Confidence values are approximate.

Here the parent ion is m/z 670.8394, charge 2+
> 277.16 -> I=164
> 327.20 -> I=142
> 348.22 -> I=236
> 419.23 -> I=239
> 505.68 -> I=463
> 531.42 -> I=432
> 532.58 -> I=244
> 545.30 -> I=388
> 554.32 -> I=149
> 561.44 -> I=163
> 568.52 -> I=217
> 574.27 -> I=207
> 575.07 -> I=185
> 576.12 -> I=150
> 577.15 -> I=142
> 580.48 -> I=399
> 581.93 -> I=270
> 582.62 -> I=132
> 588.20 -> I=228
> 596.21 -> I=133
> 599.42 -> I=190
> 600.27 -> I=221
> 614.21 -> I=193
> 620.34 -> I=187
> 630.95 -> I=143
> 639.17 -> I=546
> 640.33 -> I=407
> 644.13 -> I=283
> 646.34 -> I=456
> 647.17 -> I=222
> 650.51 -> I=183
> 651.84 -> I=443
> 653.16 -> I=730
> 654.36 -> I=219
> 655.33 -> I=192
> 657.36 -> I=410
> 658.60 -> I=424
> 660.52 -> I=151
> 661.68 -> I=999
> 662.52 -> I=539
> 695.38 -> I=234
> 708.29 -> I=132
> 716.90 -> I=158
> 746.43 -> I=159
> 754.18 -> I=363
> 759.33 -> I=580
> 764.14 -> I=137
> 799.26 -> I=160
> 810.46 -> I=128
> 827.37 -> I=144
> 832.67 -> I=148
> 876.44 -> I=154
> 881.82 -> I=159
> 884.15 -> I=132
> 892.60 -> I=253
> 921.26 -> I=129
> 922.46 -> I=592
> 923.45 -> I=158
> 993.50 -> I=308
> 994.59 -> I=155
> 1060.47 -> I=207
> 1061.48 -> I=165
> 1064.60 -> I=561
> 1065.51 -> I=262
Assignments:
531.42: y5
646.34: y6 +D
759.33: y7 +I
922.46: y8 +Y
993.50: y9 +A
1064.60: y10 +A
277.16: b2 +IY
348.22: b3 +A
419.23: b4 +A
695.38: b6 +YI
810.46: b7 +D
554.32: a5
661.68: precursor-H2O++
647.17: y6 isotope
923.45: y8 isotope
994.59: y9 isotope
1065.51: y10 isotope
Sequences that fit:
* IYAAYIDPETGK: near certain
Modified residues: none
Molecular formula: C62H93N13O20
Calculated mass: 1339.6660 Da
Mass error: -1.3 ppm
Protein's organism: Ceratopteris richardii

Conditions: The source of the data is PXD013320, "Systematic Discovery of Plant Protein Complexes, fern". The sample analysed here came from Ceratopteris richardii. Conditions of this sample: run type: fraction series; material: frond extract; extract: native extract, size exclusion chromatography. The protease used was trypsin. Instrument = Orbitrap Fusion. MS2 resolution: low (0.5 m/z tolerance).